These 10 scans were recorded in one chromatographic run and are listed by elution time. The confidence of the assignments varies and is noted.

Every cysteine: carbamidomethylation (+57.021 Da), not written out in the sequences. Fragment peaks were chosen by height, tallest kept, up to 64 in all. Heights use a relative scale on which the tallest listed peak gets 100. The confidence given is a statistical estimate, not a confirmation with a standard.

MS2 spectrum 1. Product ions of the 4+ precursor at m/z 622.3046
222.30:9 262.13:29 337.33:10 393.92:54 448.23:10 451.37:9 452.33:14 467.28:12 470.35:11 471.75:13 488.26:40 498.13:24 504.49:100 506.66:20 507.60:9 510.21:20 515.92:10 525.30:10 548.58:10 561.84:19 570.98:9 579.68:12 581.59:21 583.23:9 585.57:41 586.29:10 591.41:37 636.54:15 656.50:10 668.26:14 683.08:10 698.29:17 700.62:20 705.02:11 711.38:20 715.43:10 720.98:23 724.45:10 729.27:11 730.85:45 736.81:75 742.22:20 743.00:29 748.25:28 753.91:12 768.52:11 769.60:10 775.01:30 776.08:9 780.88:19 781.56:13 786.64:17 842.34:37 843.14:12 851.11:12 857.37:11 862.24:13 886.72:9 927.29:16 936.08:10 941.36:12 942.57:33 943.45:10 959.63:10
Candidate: EVEKNDEDQKIEQDGIKPEDK (85%)
Modifications: none; Molecular formula: C103H168N28O43; Order not fixed by the main ion series: E1-D6, E7-Q9, I11-D14, G15-I16, P18-E19, D20-K21
Ion assignments: 262.13 is y2 +DK, 488.26 is y4 +PE, 393.92 is y7^2+ +GIK, 636.54 is y11^2+, 700.62 is y12^2+ +K, 886.72 is y15^2+ +EDQ, 591.41 is y15^3+, 715.43 is b6, 851.11 is b14^2+, 936.08 is b16^2+ +GI, 711.38 is y6-H2O, 698.29 is b6-NH3, 941.36 is b8-H2O, 729.27 is y6 or b12^2+, 786.64 is y7 or y20^3+

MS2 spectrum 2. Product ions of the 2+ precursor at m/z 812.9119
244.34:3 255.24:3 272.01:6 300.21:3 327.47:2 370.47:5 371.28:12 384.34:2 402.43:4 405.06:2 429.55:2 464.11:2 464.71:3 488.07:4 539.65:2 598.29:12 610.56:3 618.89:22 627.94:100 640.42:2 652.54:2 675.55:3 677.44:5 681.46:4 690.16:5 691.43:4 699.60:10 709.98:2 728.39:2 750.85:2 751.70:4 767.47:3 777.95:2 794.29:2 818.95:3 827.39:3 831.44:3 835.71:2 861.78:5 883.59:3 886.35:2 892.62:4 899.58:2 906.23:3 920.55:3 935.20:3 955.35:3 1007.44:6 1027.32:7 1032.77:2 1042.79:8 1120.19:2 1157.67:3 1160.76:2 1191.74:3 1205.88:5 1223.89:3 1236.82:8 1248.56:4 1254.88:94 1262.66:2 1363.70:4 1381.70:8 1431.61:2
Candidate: AEAVPN(deam)SQQTPVGTPK (95%)
Modifications: deamidation on N6; Molecular formula: C69H113N19O26; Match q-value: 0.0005; From protein: Paralemmin-1 (PALM, F1N3Q4); Protein's organism: Bos taurus; Order not fixed by the main ion series: A1-A3, S7-Q8, P11-V12, G13-T14, P15-K16
Ion assignments: 402.43 is y4, 598.29 is y6 +PV, 699.60 is y7 +T, 827.39 is y8 +Q, 1042.79 is y10 +SQ, 1157.67 is y11 +N(deam), 1254.88 is y12 +P, 627.94 is y12^2+, 677.44 is y13^2+ +V, 272.01 is b3 +AEA, 371.28 is b4 +V, 1381.70 is b14, 384.34 is y4-H2O, 681.46 is y7-H2O, 1236.82 is y12-H2O, 618.89 is y12-H2O^2+, 1262.66 is b13-H2O, 1363.70 is b14-H2O

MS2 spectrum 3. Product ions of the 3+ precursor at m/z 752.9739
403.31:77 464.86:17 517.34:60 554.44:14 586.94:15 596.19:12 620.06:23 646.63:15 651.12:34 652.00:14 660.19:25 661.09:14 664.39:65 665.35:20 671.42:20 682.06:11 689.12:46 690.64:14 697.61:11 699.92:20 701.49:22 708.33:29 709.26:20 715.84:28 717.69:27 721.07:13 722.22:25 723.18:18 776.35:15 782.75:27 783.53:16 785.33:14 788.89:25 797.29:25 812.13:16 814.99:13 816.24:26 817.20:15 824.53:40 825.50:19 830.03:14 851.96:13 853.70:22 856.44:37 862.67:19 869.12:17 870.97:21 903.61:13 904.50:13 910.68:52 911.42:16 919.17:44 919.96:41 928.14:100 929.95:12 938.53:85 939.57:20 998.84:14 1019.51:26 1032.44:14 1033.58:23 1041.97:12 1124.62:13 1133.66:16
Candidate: LDCHVCAYNGENCFNPMR (99%)
Modifications: only the fixed ones; Molecular formula: C92H137N29O30S4; From protein: Ly-6/neurotoxin-like protein 1 (LYNX1, Q1RMQ4); Protein's organism: Bos taurus; Cleavage: one end was not made by the enzyme; Order not fixed by the main ion series: L1-C6, G10-E11, P16-M17
Ion assignments: 403.31 is y3 +PMR, 517.34 is y4 +N, 664.39 is y5 +F, 824.53 is y6 +C, 938.53 is y7 +N, 1124.62 is y9 +GE, 620.06 is y10^2+ +N, 701.49 is y11^2+ +Y, 785.33 is b6, 856.44 is b7 +A, 1019.51 is b8 +Y, 797.29 is b13^2+, 870.97 is b14^2+ +F, 928.14 is b15^2+ +N, 1041.97 is b17^2+ +PM, 586.94 is b10-H2O^2+, 919.17 is b15-H2O^2+, 665.35 is y5 M+1, 825.50 is y6 M+1, 939.57 is y7 M+1

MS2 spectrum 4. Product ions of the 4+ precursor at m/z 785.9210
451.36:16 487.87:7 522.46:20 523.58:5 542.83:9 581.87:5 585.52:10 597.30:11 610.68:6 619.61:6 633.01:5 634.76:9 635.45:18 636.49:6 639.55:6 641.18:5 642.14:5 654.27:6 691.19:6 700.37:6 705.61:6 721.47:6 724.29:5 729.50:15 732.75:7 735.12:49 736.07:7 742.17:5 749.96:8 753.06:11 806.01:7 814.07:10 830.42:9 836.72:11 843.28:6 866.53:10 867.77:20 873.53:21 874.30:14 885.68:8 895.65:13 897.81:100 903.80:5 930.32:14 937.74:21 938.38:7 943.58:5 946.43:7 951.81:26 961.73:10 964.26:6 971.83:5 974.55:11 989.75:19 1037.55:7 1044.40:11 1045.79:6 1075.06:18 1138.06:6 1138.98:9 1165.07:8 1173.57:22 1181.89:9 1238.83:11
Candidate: NSKPIHTTILN(deam)PHVHVIGEDAACIAYIR (60%); alternatively NSKPIHTTILNPHVHVIGEDAACIAYIR at M+1 (10%); alternatively N(deam)SKPIHTTILNPHVHVIGEDAACIAYIR (5%)
Ion assignments (first sequence): 451.36 is y3 +YIR, 522.46 is y4 +A, 635.45 is y5 +I, 866.53 is y7 +AC, 937.74 is y8 +A, 1238.83 is y11 +GED, 1075.06 is y19^2+, 895.65 is b16^2+, 735.12 is b20^3+, 897.81 is b25^3+, 989.75 is b27^3+ +YI, 523.58 is y4 M+1, 636.49 is y5 M+1

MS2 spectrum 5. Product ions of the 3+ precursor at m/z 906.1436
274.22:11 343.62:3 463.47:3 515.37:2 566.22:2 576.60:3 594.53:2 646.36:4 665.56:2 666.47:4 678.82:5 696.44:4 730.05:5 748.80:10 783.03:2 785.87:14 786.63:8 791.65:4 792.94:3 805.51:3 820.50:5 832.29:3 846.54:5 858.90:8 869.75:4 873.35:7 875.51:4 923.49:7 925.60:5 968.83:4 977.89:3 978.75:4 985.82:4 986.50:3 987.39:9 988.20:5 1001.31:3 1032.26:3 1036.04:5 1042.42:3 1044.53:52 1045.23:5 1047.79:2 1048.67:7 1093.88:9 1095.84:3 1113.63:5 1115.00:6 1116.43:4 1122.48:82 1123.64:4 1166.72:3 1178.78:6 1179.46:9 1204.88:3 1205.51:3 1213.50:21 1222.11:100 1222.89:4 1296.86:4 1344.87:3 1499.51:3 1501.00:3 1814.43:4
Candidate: GSTNLGVNQAGFTLHSAIYAARPDVR at M+1 (40%); alternatively GSTNLGVN(deam)QAGFTLHSAIYAARPDVR (30%); alternatively GSTNLGVNQ(deam)AGFTLHSAIYAARPDVR (15%)
The extra dalton could be deamidation or an isotope peak.
From protein: Alpha-adducin (ADD1, A0A3Q1MTX3); Protein's organism: Bos taurus
Ion assignments (first sequence): 274.22 is y2 +VR, 785.87 is y14^2+, 858.90 is y15^2+ +F, 987.39 is y18^2+ +QAG, 1044.53 is y19^2+ +N, 1093.88 is y20^2+ +V, 1122.48 is y21^2+ +G, 748.80 is y21^3+, 1178.78 is y22^2+ +L, 792.94 is b16^2+, 1222.11 is b24^2+, 1213.50 is b24-NH3^2+

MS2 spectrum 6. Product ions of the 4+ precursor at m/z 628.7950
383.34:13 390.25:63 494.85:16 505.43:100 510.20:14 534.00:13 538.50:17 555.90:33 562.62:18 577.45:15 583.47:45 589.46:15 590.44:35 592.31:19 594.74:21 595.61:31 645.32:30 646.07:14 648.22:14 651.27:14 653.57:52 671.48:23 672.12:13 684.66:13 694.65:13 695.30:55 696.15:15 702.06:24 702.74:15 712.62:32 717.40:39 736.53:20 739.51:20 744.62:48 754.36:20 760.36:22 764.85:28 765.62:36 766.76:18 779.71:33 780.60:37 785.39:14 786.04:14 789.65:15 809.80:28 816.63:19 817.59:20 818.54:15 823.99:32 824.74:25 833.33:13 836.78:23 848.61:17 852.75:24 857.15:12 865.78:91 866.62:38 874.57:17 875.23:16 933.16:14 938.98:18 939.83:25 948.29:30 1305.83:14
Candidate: FSEHFSIHCCPPFTFLN(deam)SKR (98%)
Modifications: deamidation on N17; Molecular formula: C114H162N30O31S2; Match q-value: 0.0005; From protein: Myelin-associated oligodendrocyte basic protein (MOBP, Q3ZC17); Protein's organism: Bos taurus; Order not fixed by the main ion series: F1-S2, E3-F5, S6-I7, P12-F13, S18-R20
Ion assignments: 390.25 is y3 +SKR, 505.43 is y4 +N(deam), 765.62 is y6 +FL, 383.34 is y6^2+, 684.66 is y11^2+, 764.85 is y12^2+ +C, 510.20 is y12^3+, 833.33 is y13^2+ +H, 933.16 is y15^2+ +SI, 760.36 is y18^3+ +EHF, 648.22 is b5, 1305.83 is b10, 653.57 is b10^2+, 702.06 is b11^2+ +P, 823.99 is b13^2+ +PF, 874.57 is b14^2+ +T, 583.47 is b14^3+, 948.29 is b15^2+ +F, 865.78 is b14-H2O^2+, 555.90 is y13^3+ or y9^2+, 717.40 is y17^3+ or b6-H2O, 848.61 is b7 or y7-H2O, 766.76 is y6 M+1

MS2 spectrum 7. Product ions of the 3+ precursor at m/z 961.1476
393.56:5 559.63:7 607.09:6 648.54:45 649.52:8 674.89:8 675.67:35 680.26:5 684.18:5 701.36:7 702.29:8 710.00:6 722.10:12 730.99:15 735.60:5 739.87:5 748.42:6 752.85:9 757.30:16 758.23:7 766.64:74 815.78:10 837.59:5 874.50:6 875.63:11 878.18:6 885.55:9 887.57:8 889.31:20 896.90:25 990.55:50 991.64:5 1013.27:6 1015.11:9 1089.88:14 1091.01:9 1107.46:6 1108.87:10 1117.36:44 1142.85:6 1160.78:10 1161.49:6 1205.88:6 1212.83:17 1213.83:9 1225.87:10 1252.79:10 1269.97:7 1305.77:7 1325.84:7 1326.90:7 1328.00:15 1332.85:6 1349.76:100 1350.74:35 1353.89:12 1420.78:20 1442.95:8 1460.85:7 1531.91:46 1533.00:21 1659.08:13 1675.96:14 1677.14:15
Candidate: ILKDHLFEESTFAPYVDNISEEQR at M+1 (99%)
Modifications: none; Molecular formula: C129H194N32O43; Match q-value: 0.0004; From protein: Reticulon (RTN1, E1BP30); Protein's organism: Bos taurus; Order not fixed by the main ion series: K3-S10, T11-F12, N18-I19, E21-Q23
Ion assignments: 648.54 is y5, 875.63 is y7 +NI, 990.55 is y8 +D, 1089.88 is y9 +V, 1252.79 is y10 +Y, 1349.76 is y11 +P, 675.67 is y11^2+, 1420.78 is y12 +A, 1328.00 is y22^2+, 1212.83 is b10, 607.09 is b10^2+, 1460.85 is b12 +TF, 730.99 is b12^2+, 1531.91 is b13 +A, 766.64 is b13^2+, 896.90 is b15^2+ +PY, 1117.36 is b19^2+, 1160.78 is b20^2+ +S, 1353.89 is b23^2+ +EEQ, 1332.85 is y11-NH3, 1442.95 is b12-H2O, 722.10 is b12-H2O^2+, 887.57 is b15-H2O^2+, 649.52 is y5 M+1, 991.64 is y8 M+1, 1091.01 is y9 M+1, 1213.83 is b10 M+1, 1350.74 is y11 M+1, 1533.00 is b13 M+1

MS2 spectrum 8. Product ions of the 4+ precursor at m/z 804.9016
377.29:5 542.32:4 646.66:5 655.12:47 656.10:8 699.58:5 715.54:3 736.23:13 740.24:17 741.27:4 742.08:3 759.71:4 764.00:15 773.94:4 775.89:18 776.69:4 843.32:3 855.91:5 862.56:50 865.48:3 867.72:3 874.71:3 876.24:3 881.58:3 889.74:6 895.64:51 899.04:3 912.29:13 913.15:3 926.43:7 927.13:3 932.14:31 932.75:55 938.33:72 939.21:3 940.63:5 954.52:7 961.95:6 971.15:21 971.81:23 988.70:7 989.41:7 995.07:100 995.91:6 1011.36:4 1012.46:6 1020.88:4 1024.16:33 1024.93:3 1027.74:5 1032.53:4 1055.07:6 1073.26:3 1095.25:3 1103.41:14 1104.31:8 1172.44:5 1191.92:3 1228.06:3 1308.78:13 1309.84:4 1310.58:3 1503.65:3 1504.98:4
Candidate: FSAVQVLEHPWVNDDGLPEN(deam)EHQLSVAGK (50%); alternatively FSAVQVLEHPWVNDDGLPENEHQ(deam)LSVAGK (30%)
Localization is not certain.
From protein: non-specific serine/threonine protein kinase (DCLK1, A0ABI0NV47); Protein's organism: Bos taurus
Ion assignments (first sequence): 542.32 is y10^2+, 740.24 is y14^2+, 912.29 is y17^2+ +NDD, 961.95 is y18^2+ +V, 1055.07 is y19^2+ +W, 1103.41 is y20^2+ +P, 736.23 is y20^3+, 862.56 is y23^3+ +LEH, 895.64 is y24^3+ +V, 938.33 is y25^3+ +Q, 971.15 is y26^3+ +V, 995.07 is y27^3+ +A, 954.52 is b17^2+, 775.89 is y21-H2O^3+, 1024.16 is y28^3+ or b28^3+

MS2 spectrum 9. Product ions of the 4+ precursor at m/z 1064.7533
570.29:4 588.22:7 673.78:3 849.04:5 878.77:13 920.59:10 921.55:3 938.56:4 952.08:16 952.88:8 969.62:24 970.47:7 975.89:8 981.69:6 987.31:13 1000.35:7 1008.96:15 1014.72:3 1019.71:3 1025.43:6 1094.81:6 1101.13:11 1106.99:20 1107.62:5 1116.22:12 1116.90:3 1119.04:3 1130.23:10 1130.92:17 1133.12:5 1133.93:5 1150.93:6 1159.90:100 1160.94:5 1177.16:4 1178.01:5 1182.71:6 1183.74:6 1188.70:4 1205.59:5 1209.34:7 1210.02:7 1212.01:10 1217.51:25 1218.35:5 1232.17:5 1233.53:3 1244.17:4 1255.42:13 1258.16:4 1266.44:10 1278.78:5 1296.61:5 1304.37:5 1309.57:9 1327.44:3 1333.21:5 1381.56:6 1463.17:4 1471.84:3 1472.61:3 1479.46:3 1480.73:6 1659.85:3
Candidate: GGSGAYITCAPFNPTTENVSTNIFPLLEDHTSEN(deam)KTDEK (45%); alternatively GGSGAYITCAPFNPTTENVSTN(deam)IFPLLEDHTSENKTDEK (20%); alternatively GGSGAYITCAPFNPTTEN(deam)VSTNIFPLLEDHTSENKTDEK (5%); alternatively GGSGAYITCAPFNPTTENVSTNIFPLLEDHTSENKTDEK at M+1 (5%)
Ion assignments (first sequence): 878.77 is y15^2+, 1008.96 is y17^2+ +IF, 1159.90 is y20^2+ +STN, 1266.44 is y22^2+ +NV, 1480.73 is y26^2+, 1106.99 is y29^3+ +PFN, 1130.92 is y30^3+ +A, 1255.42 is y33^3+ +ITC, 1309.57 is y34^3+ +Y, 938.56 is b10, 1182.71 is b12 +PF, 1296.61 is b13 +N, 969.62 is b19^2+, 1177.16 is b23^2+, 1101.13 is y29-H2O^3+, 588.22 is b7-H2O

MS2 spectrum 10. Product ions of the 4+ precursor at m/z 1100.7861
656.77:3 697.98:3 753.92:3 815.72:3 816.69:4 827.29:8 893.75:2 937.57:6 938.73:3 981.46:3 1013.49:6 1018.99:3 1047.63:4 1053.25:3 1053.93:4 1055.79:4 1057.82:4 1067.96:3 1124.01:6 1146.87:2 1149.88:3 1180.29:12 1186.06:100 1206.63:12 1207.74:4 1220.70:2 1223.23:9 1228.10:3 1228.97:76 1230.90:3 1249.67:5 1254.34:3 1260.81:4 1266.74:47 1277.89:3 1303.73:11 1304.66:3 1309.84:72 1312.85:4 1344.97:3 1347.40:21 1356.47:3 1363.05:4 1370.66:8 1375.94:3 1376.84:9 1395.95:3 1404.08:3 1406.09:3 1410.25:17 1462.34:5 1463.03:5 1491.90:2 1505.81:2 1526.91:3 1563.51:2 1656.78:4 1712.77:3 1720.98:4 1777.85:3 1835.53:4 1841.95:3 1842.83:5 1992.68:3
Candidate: TATSLELEWDNSEAEVQEYKVEYSTLAGEQYHELLVPK at M+1 (75%); alternatively TATSLELEWDN(deam)SEAEVQEYKVEYSTLAGEQYHELLVPK (5%)
From protein: Tenascin-R (TNR, E1BKN2); Protein's organism: Bos taurus
Ion assignments (first sequence): 1462.34 is y25^2+, 1526.91 is y26^2+ +E, 1186.06 is y30^3+, 1228.97 is y31^3+ +E, 1266.74 is y32^3+ +L, 1260.81 is b11, 1303.73 is y22-H2O^2+ or y33-H2O^3+, 1347.40 is y34^3+ or b35-H2O^3+

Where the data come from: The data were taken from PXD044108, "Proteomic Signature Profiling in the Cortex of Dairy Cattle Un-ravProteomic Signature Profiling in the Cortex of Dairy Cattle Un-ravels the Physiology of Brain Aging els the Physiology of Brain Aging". The sample material stems from Bos taurus. The protein sample was treated with trypsin for digestion. Acquisition: CID on LTQ Orbitrap. Fragment masses are of low resolution, good to about 0.5 m/z.